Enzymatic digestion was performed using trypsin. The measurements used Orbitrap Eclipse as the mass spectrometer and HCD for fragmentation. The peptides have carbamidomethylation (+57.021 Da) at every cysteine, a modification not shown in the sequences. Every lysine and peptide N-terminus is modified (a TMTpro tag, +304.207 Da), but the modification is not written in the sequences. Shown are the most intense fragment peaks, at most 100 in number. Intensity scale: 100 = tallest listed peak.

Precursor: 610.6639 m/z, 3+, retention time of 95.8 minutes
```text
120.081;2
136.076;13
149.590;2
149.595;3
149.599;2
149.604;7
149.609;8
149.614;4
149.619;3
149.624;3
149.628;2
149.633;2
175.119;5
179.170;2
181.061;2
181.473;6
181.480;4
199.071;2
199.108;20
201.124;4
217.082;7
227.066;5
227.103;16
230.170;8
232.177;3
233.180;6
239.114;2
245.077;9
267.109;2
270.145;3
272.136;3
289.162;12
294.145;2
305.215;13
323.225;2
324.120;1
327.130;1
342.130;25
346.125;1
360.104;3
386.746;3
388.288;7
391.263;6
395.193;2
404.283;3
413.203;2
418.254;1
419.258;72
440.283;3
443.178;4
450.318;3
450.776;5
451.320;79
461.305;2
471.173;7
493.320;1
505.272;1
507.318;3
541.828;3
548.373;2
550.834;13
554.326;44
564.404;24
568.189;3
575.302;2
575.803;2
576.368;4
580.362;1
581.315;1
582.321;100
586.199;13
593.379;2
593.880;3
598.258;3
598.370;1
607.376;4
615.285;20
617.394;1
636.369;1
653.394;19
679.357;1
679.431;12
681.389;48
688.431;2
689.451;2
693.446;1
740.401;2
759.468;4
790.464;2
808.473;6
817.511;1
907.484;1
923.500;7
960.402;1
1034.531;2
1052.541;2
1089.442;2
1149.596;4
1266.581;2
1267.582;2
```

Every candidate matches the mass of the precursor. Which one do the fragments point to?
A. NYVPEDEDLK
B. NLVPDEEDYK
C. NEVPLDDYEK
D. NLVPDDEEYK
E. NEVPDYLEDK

A = NYVPEDEDLK.

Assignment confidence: 99%
Fragment ions: 136.08 = immonium Y | 199.11 = int(PE-CO) | 217.08 = int(ED-CO) | 227.07 = int(ED-H2O) | 227.10 = int(PE) | 245.08 = int(ED) | 305.22 = intact tag | 324.12 = int(PED-H2O) | 342.13 = int(PED) | 360.10 = int(DED) | 391.26 = a(1) | 419.26 = b(1) | 451.32 = y(1) | 471.17 = int(PEDE) | 554.33 = a(2) | 564.40 = y(2) | 575.30 = y(7)²⁺ | 575.80 = y(7)²⁺ 13C | 582.32 = b(2) | 586.20 = int(PEDED) | 653.39 = a(3) | 679.43 = y(3) | 681.39 = b(3) | 790.46 = y(4)-H2O | 808.47 = y(4) | 907.48 = b(5) | 923.50 = y(5) | 1034.53 = y(6)-H2O | 1052.54 = y(6) | 1149.60 = y(7) | 1266.58 = b(8) | 1267.58 = b(8) 13C